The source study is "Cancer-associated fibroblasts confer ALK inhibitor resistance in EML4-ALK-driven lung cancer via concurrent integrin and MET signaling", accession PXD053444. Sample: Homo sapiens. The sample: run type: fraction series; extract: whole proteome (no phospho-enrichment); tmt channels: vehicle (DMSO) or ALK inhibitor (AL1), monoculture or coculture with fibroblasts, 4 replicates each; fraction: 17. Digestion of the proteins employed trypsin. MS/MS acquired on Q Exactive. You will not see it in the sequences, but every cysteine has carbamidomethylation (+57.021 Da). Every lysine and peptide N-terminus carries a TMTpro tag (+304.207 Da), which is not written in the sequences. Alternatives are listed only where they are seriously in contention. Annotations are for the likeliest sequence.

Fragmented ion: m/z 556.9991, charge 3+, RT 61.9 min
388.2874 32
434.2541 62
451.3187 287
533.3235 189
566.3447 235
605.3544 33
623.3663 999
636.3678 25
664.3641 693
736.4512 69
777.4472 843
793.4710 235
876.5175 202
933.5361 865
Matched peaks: 434.2541 b1+ | 451.3187 y1+ | 533.3235 b2+ | 566.3447 y2+ | 605.3544 y3-H2O+ | 623.3663 y3+ | 636.3678 a3+ | 664.3641 b3+ | 736.4512 y4+ | 777.4472 b4+ | 793.4710 y5+ | 876.5175 b5+ | 933.5361 b6+
Best candidate: EVMLVGIGDK
Certainty: almost certain, 99%
Could also be: n/a
Mods: only the fixed ones; Monoisotopic mass: 1667.9777 Da; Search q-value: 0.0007; From protein: ATP synthase F(1) complex subunit gamma, mitochondrial (ATP5F1C, P36542); Organism: Homo sapiens; Neutral mass: 1667.975 Da; Order not fixed by the main ion series: none